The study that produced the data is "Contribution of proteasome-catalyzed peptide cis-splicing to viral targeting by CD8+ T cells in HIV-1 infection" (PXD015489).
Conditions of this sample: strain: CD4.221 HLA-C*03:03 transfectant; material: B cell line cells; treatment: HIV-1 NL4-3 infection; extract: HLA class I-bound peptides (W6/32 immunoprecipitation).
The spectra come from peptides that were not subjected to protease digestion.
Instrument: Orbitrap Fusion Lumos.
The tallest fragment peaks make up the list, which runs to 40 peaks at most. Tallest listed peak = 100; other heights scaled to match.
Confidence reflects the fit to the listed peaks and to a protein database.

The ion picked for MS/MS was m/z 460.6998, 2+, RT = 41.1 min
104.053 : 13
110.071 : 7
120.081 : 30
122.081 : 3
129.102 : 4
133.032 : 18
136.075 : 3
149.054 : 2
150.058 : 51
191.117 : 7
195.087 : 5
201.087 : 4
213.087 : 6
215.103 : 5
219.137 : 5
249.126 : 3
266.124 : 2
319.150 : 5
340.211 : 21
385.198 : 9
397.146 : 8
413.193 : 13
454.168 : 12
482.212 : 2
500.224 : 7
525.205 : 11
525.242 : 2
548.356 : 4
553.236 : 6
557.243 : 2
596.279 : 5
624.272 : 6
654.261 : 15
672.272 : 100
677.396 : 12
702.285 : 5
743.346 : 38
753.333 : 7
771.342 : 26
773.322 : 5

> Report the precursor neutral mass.
Mass (neutral) 919.385 Da, computed as (m/z − 1.00728) × 2.

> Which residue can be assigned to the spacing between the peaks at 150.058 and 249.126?
A gap of 99.068 fits valine (V), residue mass 99.068.

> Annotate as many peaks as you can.
y1 +M = 150.058 | y2 +V = 249.126 | y7 = 702.285 | y8 +A = 773.322 | b4 = 413.193 | b5 +S = 500.224 | b6 +G = 557.243 | b7 +D = 672.272 | b8 +V = 771.342 | b5-H2O = 482.212 | b7-H2O = 654.261 | b8-H2O = 753.333 | a2 = 191.117 | a4 = 385.198 | a8 = 743.346 | int. GH = 195.087 | int. DV = 215.103 | int. AGH = 266.124 | int. HSGD = 397.146 | imm(M) = 104.053 | imm(H) = 110.071 | imm(F) = 120.081

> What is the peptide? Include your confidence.
FAGHSGDVM
Probability: 0.99
Alternative assignments: none in contention

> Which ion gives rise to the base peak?
Peak m/z 672.272 -> b7: the first 7 residues (FAGHSGD), charge 1+.